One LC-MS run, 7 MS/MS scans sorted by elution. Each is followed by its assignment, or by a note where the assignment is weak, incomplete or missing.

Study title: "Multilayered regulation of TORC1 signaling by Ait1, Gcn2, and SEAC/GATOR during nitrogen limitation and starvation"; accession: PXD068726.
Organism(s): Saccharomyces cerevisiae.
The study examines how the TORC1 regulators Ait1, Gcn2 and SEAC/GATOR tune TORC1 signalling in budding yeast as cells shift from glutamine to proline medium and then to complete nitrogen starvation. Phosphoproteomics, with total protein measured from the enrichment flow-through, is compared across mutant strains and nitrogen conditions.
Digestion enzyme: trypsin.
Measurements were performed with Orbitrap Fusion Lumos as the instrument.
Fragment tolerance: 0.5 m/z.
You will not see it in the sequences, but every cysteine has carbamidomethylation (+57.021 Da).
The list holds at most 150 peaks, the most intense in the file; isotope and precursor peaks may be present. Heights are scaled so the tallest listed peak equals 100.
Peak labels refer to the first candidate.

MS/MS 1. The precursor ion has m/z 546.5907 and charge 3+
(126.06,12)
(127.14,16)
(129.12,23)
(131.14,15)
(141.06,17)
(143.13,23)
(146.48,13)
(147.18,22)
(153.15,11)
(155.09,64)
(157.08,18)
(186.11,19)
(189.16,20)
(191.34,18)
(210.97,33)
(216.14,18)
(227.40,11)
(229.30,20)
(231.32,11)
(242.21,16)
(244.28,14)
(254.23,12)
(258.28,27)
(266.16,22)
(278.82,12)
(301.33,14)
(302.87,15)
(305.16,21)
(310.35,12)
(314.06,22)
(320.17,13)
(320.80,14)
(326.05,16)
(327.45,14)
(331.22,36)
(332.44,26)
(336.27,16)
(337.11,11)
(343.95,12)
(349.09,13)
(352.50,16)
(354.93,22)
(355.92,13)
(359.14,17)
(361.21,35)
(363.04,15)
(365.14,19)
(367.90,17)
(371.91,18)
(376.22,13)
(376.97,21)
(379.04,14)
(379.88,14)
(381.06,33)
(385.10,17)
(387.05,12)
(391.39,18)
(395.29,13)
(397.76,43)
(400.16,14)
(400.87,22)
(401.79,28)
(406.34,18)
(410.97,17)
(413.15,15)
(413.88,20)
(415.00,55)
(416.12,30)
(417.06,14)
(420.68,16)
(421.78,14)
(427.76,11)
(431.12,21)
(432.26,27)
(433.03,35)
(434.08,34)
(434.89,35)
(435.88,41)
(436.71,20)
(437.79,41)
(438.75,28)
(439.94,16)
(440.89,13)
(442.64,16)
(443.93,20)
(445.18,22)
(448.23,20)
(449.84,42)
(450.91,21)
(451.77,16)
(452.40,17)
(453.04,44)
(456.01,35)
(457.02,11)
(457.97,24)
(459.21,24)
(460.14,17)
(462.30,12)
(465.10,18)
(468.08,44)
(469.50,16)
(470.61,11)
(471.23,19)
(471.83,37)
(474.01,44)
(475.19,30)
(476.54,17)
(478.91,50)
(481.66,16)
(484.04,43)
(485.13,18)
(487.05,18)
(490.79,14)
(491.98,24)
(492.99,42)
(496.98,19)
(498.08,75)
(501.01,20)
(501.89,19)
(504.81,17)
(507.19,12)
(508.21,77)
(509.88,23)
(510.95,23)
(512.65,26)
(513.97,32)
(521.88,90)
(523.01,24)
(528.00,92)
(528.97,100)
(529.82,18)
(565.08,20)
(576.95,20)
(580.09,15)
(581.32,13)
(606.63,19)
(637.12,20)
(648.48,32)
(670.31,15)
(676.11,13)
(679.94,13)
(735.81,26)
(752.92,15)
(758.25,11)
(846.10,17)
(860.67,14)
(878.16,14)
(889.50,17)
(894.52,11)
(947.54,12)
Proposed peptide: no peptide assigned

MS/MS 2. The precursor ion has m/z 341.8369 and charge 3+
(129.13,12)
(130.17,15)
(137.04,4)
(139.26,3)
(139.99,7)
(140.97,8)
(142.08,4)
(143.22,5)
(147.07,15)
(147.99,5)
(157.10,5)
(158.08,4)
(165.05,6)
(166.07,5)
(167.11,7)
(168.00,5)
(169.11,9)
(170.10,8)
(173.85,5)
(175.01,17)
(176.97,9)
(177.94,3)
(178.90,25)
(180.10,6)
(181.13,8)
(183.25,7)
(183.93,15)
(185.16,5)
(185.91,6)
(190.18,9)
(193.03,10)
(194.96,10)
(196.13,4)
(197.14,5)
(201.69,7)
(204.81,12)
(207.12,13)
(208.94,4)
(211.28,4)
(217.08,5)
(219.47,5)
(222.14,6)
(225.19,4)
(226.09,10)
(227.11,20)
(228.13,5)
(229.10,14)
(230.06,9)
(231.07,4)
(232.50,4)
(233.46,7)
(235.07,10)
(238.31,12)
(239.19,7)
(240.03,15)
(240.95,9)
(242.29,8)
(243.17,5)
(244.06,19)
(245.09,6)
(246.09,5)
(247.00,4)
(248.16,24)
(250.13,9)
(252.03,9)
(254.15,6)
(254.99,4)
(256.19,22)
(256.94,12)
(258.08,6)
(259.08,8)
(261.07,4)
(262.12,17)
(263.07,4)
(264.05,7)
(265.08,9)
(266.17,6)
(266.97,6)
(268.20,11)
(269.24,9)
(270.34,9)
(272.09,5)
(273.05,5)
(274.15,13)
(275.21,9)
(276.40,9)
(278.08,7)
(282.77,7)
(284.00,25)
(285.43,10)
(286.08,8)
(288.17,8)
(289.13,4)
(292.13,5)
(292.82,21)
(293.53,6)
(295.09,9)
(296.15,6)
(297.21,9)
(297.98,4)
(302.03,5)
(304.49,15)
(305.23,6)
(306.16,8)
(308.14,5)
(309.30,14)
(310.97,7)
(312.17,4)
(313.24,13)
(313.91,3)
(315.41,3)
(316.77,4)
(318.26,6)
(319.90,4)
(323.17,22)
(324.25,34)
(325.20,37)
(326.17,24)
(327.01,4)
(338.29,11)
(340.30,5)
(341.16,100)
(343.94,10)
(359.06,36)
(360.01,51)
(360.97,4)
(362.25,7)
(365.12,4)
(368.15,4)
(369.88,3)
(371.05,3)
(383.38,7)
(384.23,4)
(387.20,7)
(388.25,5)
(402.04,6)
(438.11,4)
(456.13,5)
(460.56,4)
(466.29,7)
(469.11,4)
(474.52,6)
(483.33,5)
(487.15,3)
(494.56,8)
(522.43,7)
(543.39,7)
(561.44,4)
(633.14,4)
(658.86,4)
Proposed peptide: no peptide assigned

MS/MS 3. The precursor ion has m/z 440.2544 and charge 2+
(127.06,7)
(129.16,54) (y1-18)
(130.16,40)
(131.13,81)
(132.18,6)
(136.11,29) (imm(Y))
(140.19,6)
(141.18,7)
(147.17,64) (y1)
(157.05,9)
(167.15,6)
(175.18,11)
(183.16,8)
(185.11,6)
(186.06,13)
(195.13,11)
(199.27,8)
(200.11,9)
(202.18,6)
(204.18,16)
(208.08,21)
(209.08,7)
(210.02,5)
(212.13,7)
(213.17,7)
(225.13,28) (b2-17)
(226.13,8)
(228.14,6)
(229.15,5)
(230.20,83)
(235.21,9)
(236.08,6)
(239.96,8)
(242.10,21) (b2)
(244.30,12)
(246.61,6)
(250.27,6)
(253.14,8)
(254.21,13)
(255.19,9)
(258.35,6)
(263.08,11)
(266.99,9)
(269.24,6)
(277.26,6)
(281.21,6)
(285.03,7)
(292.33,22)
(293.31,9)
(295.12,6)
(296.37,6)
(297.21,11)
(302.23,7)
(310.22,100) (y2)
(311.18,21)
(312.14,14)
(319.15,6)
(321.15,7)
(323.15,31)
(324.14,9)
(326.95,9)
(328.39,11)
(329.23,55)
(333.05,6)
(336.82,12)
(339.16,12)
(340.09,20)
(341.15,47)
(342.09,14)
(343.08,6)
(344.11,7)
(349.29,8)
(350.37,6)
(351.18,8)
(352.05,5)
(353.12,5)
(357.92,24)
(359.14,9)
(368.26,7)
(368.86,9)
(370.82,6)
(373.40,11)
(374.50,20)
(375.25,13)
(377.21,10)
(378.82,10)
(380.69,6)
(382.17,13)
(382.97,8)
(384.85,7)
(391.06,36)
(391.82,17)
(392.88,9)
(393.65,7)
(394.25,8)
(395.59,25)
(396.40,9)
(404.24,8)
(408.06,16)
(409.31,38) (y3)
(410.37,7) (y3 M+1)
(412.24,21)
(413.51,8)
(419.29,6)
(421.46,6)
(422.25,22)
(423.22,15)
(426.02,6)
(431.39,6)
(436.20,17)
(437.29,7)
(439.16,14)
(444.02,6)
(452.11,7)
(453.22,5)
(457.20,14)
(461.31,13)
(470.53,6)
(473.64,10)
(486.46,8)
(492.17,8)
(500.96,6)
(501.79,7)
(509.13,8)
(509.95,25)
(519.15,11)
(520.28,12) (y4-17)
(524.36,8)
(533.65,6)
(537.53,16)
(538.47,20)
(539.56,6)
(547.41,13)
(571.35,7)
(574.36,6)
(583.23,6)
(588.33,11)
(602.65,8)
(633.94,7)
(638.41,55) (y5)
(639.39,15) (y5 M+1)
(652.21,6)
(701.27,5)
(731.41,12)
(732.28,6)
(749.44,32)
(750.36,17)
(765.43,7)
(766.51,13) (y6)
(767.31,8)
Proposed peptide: LQTQVYK (highly likely, 95%)
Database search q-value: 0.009; Stretches of unproven order: T3-Q4

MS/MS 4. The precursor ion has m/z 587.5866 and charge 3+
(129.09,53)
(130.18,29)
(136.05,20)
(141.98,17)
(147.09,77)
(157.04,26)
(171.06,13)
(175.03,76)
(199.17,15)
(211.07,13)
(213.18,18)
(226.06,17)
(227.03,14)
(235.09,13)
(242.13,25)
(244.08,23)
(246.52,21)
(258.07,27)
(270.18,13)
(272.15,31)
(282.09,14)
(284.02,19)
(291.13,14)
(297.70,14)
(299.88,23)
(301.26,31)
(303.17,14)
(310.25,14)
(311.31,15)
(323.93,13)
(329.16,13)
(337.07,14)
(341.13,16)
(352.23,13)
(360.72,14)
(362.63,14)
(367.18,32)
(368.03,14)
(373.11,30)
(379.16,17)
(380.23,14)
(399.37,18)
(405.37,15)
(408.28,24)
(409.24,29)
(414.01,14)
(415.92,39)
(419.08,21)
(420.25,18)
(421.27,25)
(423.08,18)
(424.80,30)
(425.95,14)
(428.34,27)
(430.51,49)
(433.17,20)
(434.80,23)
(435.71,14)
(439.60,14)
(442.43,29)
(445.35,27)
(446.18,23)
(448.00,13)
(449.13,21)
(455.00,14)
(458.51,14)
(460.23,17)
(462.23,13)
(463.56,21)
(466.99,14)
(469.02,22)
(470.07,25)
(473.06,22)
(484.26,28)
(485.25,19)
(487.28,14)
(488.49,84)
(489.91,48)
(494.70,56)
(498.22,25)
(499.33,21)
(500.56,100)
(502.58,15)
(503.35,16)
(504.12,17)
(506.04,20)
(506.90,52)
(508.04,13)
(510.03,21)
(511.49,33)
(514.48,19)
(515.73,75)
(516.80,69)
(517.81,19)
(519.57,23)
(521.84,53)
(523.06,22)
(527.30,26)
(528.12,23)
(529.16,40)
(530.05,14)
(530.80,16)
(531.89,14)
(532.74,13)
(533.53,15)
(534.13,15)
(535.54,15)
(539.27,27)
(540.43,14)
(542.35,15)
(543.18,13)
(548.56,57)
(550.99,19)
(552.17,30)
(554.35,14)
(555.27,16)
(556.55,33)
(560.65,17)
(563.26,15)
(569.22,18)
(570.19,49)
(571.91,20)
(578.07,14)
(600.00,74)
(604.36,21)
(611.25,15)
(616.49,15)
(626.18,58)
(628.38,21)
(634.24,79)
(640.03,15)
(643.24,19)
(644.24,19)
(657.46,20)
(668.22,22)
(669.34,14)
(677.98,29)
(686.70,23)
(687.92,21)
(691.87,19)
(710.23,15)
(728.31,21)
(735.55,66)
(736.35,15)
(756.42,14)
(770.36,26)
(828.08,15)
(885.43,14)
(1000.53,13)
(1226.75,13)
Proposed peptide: no reliable match

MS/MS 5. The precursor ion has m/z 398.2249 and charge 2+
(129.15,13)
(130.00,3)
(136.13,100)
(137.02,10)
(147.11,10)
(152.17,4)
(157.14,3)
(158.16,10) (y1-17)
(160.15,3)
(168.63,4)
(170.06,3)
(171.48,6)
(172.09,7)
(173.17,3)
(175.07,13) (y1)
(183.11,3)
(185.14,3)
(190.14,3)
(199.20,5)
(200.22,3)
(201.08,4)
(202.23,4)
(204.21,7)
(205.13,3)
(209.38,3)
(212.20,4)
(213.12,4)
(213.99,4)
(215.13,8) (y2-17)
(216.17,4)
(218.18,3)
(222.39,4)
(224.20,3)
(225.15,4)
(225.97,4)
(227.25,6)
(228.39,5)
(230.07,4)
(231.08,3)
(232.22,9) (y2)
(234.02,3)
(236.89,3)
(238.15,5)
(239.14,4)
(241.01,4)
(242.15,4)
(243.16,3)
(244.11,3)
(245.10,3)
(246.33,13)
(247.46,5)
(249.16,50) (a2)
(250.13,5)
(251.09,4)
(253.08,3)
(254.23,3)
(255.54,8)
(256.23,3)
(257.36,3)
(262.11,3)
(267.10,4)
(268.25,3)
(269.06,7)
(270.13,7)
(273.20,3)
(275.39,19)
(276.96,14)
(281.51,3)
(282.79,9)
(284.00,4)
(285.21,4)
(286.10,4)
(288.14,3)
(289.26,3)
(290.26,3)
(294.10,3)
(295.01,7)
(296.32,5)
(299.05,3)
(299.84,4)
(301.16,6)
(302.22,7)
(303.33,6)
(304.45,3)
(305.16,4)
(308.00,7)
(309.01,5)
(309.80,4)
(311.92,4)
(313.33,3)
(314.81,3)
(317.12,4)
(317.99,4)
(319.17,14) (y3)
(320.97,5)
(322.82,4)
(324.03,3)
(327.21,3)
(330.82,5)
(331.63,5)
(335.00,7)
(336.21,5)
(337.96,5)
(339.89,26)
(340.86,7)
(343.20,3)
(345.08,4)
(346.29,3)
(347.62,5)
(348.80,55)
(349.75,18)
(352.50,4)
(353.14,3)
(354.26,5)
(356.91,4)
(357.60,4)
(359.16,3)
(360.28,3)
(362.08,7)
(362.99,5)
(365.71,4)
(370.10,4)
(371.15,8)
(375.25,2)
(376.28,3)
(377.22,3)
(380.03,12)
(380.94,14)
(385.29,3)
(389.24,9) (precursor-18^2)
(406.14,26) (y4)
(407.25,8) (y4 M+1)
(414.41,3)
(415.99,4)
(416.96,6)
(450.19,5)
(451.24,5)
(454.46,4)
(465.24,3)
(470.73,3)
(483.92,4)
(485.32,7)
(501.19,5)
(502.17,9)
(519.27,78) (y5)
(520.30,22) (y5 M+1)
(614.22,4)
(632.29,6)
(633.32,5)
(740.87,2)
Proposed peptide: YLLSSGR (highly likely, 95%)
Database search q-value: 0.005; Taxon: Saccharomyces cerevisiae; Stretches of unproven order: Y1-L2

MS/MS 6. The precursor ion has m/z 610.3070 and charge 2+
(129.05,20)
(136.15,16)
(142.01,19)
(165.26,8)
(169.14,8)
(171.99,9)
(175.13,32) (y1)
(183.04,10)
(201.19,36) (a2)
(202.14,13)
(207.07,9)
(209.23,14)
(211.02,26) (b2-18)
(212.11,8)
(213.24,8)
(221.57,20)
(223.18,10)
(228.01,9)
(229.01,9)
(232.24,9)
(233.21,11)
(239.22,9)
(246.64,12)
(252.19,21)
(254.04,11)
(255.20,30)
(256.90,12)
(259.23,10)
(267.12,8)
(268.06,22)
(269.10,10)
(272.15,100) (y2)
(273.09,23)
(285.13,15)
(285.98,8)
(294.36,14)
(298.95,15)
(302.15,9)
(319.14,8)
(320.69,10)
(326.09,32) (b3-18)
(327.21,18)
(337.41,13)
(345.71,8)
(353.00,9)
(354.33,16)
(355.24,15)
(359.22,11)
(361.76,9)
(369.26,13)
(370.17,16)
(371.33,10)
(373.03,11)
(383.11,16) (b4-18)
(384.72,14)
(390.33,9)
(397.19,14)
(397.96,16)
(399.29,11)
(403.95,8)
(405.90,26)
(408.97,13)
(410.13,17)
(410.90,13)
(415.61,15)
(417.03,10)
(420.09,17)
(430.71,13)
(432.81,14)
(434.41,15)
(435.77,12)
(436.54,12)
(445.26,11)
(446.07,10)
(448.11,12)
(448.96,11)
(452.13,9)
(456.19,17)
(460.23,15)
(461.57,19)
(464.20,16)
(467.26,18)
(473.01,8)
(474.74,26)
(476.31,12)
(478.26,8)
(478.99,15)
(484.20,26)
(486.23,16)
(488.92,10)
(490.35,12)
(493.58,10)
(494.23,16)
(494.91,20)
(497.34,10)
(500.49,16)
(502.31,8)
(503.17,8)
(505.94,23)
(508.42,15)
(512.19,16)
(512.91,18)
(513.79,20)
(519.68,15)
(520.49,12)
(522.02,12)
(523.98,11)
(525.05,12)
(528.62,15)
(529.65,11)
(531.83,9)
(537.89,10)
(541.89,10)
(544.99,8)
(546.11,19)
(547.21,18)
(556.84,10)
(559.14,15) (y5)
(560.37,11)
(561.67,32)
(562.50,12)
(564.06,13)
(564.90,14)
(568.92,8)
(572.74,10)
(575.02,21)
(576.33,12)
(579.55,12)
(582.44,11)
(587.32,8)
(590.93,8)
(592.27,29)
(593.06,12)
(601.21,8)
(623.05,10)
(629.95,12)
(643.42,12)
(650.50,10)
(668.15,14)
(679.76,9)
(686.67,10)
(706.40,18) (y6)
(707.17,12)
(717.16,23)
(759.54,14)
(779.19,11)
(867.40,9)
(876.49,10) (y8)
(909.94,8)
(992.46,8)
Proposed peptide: EVDGIFTADPR (highly likely, 95%)
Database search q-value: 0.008; Taxon: Saccharomyces cerevisiae; Stretches of unproven order: E1-D3, G4-I5, T7-D9

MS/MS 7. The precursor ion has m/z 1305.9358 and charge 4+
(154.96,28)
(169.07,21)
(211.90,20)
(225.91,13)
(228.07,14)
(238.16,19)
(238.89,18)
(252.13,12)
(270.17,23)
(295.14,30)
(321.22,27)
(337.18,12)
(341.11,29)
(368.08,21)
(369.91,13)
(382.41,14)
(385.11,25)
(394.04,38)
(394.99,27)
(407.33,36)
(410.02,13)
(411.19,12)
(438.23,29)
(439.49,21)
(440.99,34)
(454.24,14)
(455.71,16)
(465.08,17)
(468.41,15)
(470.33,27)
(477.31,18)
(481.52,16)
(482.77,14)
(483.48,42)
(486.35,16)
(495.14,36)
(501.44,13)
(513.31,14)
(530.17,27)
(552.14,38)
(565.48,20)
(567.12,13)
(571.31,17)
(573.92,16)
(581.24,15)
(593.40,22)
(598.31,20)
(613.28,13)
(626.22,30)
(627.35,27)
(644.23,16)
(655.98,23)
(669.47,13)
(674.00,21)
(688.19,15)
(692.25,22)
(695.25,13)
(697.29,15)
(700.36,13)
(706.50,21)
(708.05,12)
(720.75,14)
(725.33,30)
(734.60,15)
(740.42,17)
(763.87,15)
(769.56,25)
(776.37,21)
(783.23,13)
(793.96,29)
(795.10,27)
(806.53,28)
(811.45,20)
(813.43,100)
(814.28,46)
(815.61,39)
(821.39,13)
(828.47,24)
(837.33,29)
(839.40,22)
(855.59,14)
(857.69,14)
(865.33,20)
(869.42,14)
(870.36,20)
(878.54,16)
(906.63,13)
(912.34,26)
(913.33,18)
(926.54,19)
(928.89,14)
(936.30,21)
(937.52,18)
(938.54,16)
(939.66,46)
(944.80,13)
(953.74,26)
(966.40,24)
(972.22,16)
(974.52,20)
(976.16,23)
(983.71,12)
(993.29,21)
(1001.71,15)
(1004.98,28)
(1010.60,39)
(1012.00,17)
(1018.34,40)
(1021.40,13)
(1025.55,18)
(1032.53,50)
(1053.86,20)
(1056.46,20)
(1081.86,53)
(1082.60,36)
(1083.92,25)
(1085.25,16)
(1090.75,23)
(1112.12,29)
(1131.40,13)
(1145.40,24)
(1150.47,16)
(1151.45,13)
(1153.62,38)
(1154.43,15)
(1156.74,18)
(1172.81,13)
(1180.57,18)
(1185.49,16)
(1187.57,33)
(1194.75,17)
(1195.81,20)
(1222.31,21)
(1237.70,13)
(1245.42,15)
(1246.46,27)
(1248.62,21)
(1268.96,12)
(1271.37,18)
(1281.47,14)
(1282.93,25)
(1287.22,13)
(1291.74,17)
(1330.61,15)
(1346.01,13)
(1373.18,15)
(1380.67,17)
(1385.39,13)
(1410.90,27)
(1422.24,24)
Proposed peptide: no peptide assigned